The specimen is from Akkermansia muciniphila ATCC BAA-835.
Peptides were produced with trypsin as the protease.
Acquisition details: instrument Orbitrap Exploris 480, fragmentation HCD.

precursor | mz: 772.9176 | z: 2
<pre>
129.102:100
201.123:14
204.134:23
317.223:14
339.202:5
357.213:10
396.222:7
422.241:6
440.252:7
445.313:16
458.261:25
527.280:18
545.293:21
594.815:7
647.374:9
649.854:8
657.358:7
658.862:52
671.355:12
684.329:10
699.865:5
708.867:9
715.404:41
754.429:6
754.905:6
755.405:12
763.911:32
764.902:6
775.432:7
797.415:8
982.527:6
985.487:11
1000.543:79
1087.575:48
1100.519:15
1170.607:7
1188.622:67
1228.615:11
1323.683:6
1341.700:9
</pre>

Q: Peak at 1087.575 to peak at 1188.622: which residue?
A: The separation is 101.047, consistent with threonine (T) at residue mass 101.048.

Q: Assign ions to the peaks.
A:
129.102: y(1)-18
201.123: a(2)
204.134: y(2)
339.202: b(3)-18
357.213: b(3)
440.252: b(4)-18
445.313: y(4)
458.261: b(4)
527.280: b(5)-18
545.293: b(5)
594.815: y(11)^2
647.374: y(6)
649.854: y(12)-18^2
658.862: y(12)^2
671.355: b(12)^2
684.329: internal PQQSDK
699.865: b(13)^2
715.404: y(13)^2
763.911: parent-18^2
775.432: y(7)
982.527: y(9)-18
985.487: b(9)
1000.543: y(9)
1087.575: y(10)
1100.519: b(10)
1170.607: y(11)-18
1188.622: y(11)
1228.615: b(11)
1323.683: b(12)-18
1341.700: b(12)

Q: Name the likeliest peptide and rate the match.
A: DLKTSPQQSDKIGK
How sure: 99%

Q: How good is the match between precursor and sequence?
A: The calculated m/z comes out at 772.9176, for an error of 0.0 ppm.

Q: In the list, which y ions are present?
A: y2, y4, y6, y7, y9, y10, y11, y12 and y13.

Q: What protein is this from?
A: site-specific DNA-methyltransferase (cytosine-N(4)-specific) (Amuc_0325, B2UMV9), residues 407 to 420.